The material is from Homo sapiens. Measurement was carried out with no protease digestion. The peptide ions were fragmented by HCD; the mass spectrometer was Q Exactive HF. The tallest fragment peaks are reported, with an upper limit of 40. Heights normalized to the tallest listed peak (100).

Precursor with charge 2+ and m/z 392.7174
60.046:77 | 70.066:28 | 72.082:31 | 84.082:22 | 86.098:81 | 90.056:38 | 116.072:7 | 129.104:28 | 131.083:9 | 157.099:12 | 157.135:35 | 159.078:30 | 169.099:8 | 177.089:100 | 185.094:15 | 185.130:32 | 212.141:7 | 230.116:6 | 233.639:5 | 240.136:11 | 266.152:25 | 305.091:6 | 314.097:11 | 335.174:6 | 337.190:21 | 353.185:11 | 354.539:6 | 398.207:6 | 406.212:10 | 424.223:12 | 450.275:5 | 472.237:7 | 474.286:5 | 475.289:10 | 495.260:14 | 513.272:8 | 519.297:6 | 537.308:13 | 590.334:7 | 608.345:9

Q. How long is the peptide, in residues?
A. 9 residues.

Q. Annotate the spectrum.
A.
  90.056 y1 +A
  177.089 y2 +S
  513.272 y6
  185.130 b2 +LA
  537.308 b6
  608.345 b7 +A
  159.078 y2-H2O
  230.116 y3-H2O
  398.207 y5-H2O
  495.260 y6-H2O
  519.297 b6-H2O
  590.334 b7-H2O
  157.135 a2
  157.099 internal SP-CO
  169.099 internal PA
  185.094 internal SP
  240.136 internal PAA
  266.152 internal PPA
  337.190 internal PPAA
  353.185 internal ASPP
  424.223 internal PPAAS
  60.046 immonium S
  70.066 immonium P
  86.098 immonium L/I

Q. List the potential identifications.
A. LASPPAASA (prob. 0.98)

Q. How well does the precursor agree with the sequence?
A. The m/z should be 392.7136 in theory, so the error is +9.6 ppm.

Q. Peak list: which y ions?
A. y1, y2 and y6.